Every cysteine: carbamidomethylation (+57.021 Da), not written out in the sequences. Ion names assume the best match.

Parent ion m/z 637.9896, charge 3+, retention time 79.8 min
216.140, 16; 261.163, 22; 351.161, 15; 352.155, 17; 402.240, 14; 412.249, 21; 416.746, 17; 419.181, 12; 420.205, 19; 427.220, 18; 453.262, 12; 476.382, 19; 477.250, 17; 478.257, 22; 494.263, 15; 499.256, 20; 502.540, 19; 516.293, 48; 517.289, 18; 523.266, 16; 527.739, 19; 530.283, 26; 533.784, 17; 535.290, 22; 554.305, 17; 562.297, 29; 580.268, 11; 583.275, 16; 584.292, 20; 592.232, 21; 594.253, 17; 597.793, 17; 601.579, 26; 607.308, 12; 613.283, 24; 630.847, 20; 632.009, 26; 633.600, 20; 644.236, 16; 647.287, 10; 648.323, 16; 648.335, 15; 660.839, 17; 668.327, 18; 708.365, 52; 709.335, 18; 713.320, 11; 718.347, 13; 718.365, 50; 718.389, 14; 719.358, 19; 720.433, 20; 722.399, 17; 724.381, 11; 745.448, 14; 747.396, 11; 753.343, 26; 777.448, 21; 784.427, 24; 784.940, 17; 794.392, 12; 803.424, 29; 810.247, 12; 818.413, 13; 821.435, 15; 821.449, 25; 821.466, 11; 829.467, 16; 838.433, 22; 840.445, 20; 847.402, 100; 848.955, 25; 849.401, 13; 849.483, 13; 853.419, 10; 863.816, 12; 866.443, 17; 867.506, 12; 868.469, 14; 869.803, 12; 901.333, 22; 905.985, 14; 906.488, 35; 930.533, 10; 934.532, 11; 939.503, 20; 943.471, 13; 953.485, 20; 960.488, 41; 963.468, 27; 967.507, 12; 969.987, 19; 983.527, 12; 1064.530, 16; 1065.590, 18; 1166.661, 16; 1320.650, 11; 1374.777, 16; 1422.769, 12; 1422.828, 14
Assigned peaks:
y3: 402.24
y4: 516.29
y6: 718.37
y7: 847.40
y8: 960.49
b6: 708.37
b7: 821.45
b9: 1065.59
y4-NH3: 499.26
y8-NH3: 943.47
Candidate: KDHVLDLMLEAMNNLR (0.90)
Mods: none | Formula: C81H138N24O25S2 | Calculated mass: 1910.9706 Da | Precursor mass error: -12.4 ppm | Explained intensity: 20% | Bonds covered: 7 of 15 | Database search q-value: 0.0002 | Protein match: Polypeptide N-acetylgalactosaminyltransferase 6 (GALNT6, Q8NCL4) | Location: 50-65 | Protein's organism: Homo sapiens | Observed mass: 1910.947 Da | Residues whose order the peaks leave open: K1-D6, A11-M12, N14-R16

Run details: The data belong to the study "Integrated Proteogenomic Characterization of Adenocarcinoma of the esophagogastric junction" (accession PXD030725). The sample analysed here came from Homo sapiens. The sample: material: esophagogastric junction tissue. Digestion protease: trypsin. Mass spectrometer used: autoflex.